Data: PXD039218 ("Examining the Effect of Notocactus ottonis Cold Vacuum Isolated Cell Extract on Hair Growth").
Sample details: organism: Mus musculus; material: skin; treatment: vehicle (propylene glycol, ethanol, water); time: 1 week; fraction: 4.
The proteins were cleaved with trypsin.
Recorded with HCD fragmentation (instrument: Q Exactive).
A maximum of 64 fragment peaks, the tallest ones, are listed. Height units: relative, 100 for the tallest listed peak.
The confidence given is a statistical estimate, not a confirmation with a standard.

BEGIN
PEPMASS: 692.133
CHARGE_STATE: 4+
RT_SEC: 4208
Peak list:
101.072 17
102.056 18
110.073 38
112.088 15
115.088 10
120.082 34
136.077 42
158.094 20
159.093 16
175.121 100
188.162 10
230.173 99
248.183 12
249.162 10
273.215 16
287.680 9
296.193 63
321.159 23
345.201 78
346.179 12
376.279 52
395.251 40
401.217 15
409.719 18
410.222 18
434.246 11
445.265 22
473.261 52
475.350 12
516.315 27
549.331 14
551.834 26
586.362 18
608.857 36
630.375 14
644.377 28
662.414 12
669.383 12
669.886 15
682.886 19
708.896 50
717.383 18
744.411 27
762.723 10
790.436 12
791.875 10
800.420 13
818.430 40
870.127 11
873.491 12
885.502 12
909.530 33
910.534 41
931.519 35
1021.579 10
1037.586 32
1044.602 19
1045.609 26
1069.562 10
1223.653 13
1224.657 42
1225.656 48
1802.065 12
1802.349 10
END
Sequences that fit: {"(tmt)-K(tmt)SDLEANAEALTQETDFLRR": "fairly confident, 90%"}
Chemical formula: C113[13C]8H199N31[15N]2O40; Backbone bonds with an ion: 9 of 19; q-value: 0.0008; Neutral mass: 2764.503 Da
Peak annotations:
  175.121 y1
  296.193 y4^2
  395.251 b3^2
  516.315 b5^2
  551.834 b6^2
  608.857 b7^2
  644.377 b8^2
  708.896 b9^2
  744.411 b10^2
  158.094 y1-17
  287.680 y4-17^2
  101.072 Q immonium
  102.056 E immonium
  112.088 R-17 immonium
  120.082 F immonium
  230.173 cleaved tag
Probable second peptide in the scan: (tmt)-DQPFTILYR/2 at m/z 691.39, with b2 473.261, b4 717.383, b5 818.430, y7 909.530, b6 931.519, y8 1037.586, b7 1044.602